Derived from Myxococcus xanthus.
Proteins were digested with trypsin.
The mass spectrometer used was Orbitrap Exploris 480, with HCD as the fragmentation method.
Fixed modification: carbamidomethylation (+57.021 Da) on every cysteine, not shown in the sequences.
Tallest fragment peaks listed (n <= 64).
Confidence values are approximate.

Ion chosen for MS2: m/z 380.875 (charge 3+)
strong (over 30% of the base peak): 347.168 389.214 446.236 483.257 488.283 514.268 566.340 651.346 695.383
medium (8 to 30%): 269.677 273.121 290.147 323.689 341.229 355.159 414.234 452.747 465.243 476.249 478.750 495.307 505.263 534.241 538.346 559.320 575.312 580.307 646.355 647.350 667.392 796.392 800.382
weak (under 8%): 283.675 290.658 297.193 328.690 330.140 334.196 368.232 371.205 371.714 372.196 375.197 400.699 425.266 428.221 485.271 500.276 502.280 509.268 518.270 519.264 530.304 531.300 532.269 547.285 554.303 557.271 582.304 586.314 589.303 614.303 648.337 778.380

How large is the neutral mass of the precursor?
Applying (m/z − 1.00728) × 3 yields 1139.603 Da.

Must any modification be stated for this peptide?
No, there is none to report.

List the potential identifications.
* LARPGAEVDGR: high

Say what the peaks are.
283.675 b6++, 330.140 y3-NH3, 341.229 b3, 347.168 y3, 355.159 int(PGAE), 375.197 prec-NH3+++, 389.214 b8-NH3++, 400.699 y8++, 428.221 y4-H2O, 446.236 y4, 478.750 y9++, 495.307 b5, 505.263 y10-H2O++, 514.268 y10++, 538.346 a6, 557.271 y5-H2O, 566.340 b6, 667.392 a7, 695.383 b7, 800.382 y8
Probable co-eluting peptide: KPAADPAVVDR (3+, m/z 380.21): 290.147 y2, 297.193 b3, 368.232 b4, 483.257 b5, 488.283 y4, 559.320 y5, 580.307 b6, 651.346 b7